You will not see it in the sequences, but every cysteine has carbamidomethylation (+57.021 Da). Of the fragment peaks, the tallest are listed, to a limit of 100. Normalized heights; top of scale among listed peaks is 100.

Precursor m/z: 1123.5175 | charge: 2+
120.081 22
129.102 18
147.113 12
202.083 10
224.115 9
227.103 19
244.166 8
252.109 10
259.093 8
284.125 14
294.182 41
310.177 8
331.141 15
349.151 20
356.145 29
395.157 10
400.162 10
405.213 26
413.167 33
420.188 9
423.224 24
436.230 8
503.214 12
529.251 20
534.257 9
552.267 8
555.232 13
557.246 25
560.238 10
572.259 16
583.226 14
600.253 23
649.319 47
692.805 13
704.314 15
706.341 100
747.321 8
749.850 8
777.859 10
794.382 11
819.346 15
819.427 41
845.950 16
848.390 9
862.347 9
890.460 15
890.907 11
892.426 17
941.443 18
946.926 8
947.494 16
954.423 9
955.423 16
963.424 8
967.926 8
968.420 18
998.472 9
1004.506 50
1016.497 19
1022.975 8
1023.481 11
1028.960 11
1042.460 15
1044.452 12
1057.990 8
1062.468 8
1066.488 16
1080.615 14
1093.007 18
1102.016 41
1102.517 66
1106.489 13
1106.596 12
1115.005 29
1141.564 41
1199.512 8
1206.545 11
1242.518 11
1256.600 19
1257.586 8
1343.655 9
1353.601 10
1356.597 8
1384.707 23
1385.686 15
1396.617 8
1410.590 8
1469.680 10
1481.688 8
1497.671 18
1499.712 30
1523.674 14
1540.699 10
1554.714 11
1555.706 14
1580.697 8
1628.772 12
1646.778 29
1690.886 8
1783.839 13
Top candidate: [+43.0058]-ASFNHFDKDHGGALGPEEFK, probability 0.99
Monoisotopic mass: 2245.0188 Da
Error: +0.7 ppm
Matched intensity: 60%
Backbone bonds with an ion: 19 of 19
Protein match: Alpha-actinin-4 (ACTN4, O43707)
Protein positions: 772-791
Species: Homo sapiens
Neutral mass: 2245.020 Da
Order not fixed by the main ion series: none
Annotated peaks: 706.341 is y6, 1004.506 is y10, 649.319 is y5, 294.182 is y2, 819.427 is y7, 1141.564 is y11, 413.167 is int GPEE, 1499.712 is y14, 1115.005 is parent-NH3(2+), 356.145 is int PEE, 1646.778 is y15, 405.213 is y3-H2O, 423.224 is y3, 600.253 is b5, 120.081 is imm F, 349.151 is b3, 1256.600 is y12, 227.103 is int PE, 129.102 is y1-H2O, 968.420 is b18-NH3(2+), 892.426 is y16(2+), 572.259 is a5, 1066.488 is y19(2+), 947.494 is y9, 890.460 is y8, 331.141 is b3-H2O, 1523.674 is b14-NH3, 583.226 is b5-NH3, 284.125 is int GPE, 1783.839 is y16, 503.214 is int PEEF, 1628.772 is y15-H2O, 147.113 is y1, 1023.481 is y18(2+) M+1, 1242.518 is b10, 400.162 is int HFD, 1540.699 is b14, 202.083 is b2, 252.109 is int NH, 862.347 is b7, 534.257 is y4-H2O, 224.115 is int NH-CO, 1410.590 is b13-NH3, 1580.697 is b15-NH3, 259.093 is int EE, 967.926 is b18-H2O(2+), 1481.688 is y14-H2O, 1022.975 is y18(2+), 1057.990 is y19-NH3(2+), 747.321 is b6, 552.267 is y4

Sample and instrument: Organism(s): Homo sapiens. Proteins were subjected to digestion with trypsin. Peptide fragmentation: HCD.